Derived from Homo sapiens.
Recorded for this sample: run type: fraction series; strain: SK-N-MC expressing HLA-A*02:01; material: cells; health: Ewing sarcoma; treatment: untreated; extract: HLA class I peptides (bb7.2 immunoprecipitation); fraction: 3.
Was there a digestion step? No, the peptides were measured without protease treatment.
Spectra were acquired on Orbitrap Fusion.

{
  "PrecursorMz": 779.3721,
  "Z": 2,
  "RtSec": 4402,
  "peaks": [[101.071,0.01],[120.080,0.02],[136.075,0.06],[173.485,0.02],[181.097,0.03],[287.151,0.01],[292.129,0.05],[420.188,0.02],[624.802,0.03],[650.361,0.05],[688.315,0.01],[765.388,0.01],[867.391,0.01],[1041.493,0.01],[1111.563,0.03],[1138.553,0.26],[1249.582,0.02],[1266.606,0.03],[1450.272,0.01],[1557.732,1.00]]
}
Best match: YQQPFEDFRISQ (90%)
PTMs: none | Molecular formula: C71H100N18O22 | Matched intensity: 93% | Bond coverage: 5 of 11 | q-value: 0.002 | Taxon: Homo sapiens
Ions assigned:
101.071 immonium Q
120.080 immonium F
136.075 immonium Y
292.129 b2
420.188 b3
624.802 y10-H2O++
650.361 y5
765.388 y6
1041.493 y8
1138.553 y9
1249.582 y10-NH3
1266.606 y10
1557.732 p